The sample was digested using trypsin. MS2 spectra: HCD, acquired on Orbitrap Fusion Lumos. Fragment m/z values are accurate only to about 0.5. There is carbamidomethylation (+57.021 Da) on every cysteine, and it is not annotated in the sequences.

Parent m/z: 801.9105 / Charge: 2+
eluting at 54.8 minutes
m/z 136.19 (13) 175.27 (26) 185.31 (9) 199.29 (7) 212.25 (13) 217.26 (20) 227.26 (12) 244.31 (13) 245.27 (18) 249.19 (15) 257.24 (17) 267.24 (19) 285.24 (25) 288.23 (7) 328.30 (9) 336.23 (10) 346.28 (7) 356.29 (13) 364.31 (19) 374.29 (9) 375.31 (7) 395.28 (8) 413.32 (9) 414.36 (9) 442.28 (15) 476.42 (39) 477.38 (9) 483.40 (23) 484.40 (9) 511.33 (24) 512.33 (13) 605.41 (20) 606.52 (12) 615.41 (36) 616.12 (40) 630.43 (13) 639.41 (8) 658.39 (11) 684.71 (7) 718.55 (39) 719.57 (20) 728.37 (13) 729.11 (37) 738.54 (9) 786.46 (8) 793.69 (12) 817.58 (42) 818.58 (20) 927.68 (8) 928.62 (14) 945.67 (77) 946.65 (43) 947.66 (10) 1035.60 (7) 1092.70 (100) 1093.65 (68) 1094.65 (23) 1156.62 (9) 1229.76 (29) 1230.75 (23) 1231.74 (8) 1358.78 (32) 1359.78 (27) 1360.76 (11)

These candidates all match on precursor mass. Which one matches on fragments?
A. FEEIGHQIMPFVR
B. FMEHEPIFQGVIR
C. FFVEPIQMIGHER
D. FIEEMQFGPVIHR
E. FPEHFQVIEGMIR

Best fit: E

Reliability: 99%
Labelled peaks:
- y1, 175.27
- y2, 288.23
- y4, 476.42
- y5, 605.41
- y6, 718.55
- y7, 817.58
- y8, 945.67
- y9, 1092.70
- y10, 1229.76
- y10^2, 615.41
- y11, 1358.78
- b2, 245.27
- b3, 374.29
- b4, 511.33
- b5, 658.39
- b6, 786.46
- y8-17, 928.62
- b2-18, 227.26
- b3-18, 356.29
- a2, 217.26
- a3, 346.28
- a4, 483.40
- a5, 630.43
- y4 M+1, 477.38
- y6 M+1, 719.57
- y7 M+1, 818.58
- y8 M+1, 946.65
- y9 M+1, 1093.65
- y10 M+1, 1230.75
- y11 M+1, 1359.78